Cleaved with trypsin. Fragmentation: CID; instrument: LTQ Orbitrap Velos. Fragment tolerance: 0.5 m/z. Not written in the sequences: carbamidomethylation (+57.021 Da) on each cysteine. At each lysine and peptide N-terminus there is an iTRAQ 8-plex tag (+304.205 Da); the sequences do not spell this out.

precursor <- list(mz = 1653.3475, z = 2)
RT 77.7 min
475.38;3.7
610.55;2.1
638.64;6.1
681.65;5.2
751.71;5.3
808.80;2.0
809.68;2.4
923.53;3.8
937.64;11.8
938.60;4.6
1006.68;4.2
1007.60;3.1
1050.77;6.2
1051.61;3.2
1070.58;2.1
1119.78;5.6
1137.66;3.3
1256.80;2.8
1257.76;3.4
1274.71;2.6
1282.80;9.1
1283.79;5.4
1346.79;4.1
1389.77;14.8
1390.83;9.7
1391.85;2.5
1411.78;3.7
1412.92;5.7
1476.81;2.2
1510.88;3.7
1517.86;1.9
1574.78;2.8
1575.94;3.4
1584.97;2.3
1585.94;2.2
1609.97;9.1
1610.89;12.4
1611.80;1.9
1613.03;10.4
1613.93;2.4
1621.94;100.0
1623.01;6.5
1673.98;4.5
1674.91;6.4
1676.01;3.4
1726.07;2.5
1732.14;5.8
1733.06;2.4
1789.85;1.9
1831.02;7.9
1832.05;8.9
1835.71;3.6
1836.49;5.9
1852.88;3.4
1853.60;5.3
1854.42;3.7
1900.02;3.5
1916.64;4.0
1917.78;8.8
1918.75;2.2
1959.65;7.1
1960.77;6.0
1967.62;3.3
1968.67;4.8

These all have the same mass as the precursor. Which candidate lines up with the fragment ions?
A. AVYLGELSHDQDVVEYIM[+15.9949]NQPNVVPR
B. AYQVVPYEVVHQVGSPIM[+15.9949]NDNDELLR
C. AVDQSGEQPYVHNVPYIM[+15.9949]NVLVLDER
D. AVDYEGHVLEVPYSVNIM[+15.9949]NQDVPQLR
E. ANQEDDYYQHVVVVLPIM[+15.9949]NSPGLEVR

A.

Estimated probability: 0.99
Peak annotations:
475.38 → b2
610.55 → a3
638.64 → b3
681.65 → y6
751.71 → b4
808.80 → b5
809.68 → y7
923.53 → y8
937.64 → b6
938.60 → b6 13C
1050.77 → b7
1051.61 → b7 13C
1070.58 → y9
1119.78 → b8-H2O
1137.66 → b8
1256.80 → b9-H2O
1274.71 → b9
1346.79 → y11
1389.77 → b10
1390.83 → b10 13C
1517.86 → b11
1673.98 → y14
1732.14 → b13
1733.06 → b13 13C
1831.02 → b14
1832.05 → b14 13C
1900.02 → y16-NH3